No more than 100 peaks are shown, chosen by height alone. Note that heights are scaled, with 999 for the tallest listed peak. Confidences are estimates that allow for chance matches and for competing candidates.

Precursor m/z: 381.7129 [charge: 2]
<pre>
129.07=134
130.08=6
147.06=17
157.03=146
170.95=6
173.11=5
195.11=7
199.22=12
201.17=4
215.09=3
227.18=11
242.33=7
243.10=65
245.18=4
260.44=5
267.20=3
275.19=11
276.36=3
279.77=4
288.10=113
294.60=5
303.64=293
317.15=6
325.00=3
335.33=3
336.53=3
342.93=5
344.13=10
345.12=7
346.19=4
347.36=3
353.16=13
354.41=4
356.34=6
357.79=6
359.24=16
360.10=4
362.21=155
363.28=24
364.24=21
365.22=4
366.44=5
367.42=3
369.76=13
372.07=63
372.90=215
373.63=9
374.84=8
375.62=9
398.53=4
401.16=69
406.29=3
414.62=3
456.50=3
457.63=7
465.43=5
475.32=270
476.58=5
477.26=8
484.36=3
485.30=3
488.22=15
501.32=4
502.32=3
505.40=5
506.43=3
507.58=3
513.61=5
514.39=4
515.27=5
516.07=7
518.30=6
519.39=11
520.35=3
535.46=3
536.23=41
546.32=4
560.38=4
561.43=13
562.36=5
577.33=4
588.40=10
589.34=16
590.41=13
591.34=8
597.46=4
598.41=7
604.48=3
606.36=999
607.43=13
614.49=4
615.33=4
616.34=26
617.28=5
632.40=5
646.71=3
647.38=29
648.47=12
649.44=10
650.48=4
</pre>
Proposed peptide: GVMLSQK, probability 99%
Mods: none
Chemical formula: C32H59N9O10S
Calculated mass: 761.4106 Da
Precursor error: +0.9 ppm
Intensity explained: 77%
Cleavages seen: 4 of 6
Interpreted peaks: a2 or y1-H2O 129.07, b2 157.03, b3 288.10, y5 2+ 303.64, y3 362.21, y3 isotope 363.28, precursor-H2O 2+ 372.90, b4 401.16, y4 475.32, y5 606.36, y5 isotope 607.43, b6 616.34, b6 isotope 617.28

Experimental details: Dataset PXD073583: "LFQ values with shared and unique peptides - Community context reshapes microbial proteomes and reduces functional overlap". Synthetic consortia of gut-derived bacteria were grown as single cultures, pairwise cultures and four-member communities in YCFA medium with wheat straw fiber or fructose as the carbon source. Proteomes of cell pellets and supernatants were profiled to test how community partners, versus carbon source, shape each species' protein abundance and functional overlap. The proteins had been digested by trypsin. Note that fragmentation was by CID. Fragment m/z values are accurate only to about 0.5.